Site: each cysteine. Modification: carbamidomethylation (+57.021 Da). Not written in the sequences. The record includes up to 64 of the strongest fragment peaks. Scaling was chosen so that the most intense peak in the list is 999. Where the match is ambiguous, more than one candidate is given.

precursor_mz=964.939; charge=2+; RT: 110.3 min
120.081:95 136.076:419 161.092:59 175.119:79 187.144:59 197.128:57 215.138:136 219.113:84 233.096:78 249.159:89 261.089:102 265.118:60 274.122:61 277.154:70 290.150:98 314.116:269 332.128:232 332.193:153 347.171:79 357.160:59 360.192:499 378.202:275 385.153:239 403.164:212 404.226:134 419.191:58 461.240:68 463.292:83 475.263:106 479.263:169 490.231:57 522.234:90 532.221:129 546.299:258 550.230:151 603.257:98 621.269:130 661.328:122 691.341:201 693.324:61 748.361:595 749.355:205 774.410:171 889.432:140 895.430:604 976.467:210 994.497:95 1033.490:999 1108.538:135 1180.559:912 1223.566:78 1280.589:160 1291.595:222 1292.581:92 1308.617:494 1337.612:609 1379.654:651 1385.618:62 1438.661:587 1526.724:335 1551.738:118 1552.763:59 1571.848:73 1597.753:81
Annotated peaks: [(120.08, "immonium F"), (175.12, "y1"), (219.11, "int AF"), (233.10, "a2"), (261.09, "b2"), (274.12, "int MAA"), (290.15, "int AAF"), (314.12, "b3-H2O"), (332.13, "b3"), (347.17, "int FAQ"), (385.15, "b4-H2O"), (403.16, "b4"), (404.23, "y3"), (475.26, "y4"), (522.23, "a5"), (532.22, "b5-H2O"), (546.30, "y5"), (550.23, "b5"), (603.26, "b6-H2O"), (621.27, "b6"), (661.33, "y6"), (774.41, "y7"), (889.43, "y8"), (976.47, "y9"), (1033.49, "y10"), (1180.56, "y11"), (1291.60, "y12-NH3"), (1308.62, "y12"), (1379.65, "y13"), (1526.72, "y14"), (1597.75, "y15")]
Proposed sequence: EMAAFAQFGSDLDAATQR
Posterior probability: 99%
Also possible: none
PTMs: none
Chemical formula: C82H125N23O29S
Cleavages seen: 15 of 17
Neutral mass: 1927.863 Da
Further peaks fit a co-eluting peptide: LTYLTGGDNVFGPDFGGAK (2+), giving b2 215.14, y4 332.19, b3 378.20, y5 479.26, y7 691.34, y8 748.36, y9 895.43, y10 994.50, y11 1108.54, y12 1223.57, y13 1280.59, y14 1337.61, y15 1438.66, y16 1551.74

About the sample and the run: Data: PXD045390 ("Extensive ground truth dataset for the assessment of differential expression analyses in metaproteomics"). Peptides were produced with trypsin as the protease. Instrument: Orbitrap Exploris 480; fragmentation: HCD.